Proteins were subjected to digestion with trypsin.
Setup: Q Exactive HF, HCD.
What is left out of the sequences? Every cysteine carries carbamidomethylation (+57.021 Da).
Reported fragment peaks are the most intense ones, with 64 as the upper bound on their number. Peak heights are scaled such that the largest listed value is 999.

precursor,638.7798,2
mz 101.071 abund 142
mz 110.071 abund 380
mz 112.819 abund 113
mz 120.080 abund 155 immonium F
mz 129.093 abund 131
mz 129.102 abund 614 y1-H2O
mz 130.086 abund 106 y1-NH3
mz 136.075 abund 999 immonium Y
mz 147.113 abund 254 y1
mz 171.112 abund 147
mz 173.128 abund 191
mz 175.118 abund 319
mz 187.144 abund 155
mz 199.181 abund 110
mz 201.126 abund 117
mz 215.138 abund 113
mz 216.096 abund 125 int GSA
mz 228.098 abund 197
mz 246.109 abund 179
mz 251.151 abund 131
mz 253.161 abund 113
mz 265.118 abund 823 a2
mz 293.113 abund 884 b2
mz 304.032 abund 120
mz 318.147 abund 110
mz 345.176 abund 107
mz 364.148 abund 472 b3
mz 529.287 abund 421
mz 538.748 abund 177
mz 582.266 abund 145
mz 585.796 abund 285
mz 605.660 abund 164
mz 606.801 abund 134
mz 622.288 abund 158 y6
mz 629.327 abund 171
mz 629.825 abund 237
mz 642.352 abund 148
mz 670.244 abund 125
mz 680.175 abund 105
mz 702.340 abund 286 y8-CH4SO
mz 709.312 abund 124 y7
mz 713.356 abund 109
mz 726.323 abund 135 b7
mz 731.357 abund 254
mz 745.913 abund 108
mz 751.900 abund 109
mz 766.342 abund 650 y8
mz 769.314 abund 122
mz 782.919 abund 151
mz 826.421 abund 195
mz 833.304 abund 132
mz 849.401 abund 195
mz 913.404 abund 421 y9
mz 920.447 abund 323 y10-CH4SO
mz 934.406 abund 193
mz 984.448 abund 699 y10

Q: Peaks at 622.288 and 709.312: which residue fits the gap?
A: The residue mass of serine (S) is 87.032, which matches the gap of 87.024.

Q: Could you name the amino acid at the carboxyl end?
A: Lysine, symbol K.

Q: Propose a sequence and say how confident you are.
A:
#1 YEAFGSAGM(ox)AEK	0.99

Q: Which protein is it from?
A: Fructose-1,6-bisphosphate aldolase (fba, A0A9E4U1K2, Candidatus Thiodiazotropha), residues 320 to 331.

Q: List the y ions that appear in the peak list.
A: y1, y6, y7, y8, y9 and y10.

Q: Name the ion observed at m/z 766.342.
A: m/z 766.342 = y8; the last 8 residues (GSAGMAEK), charge 1+.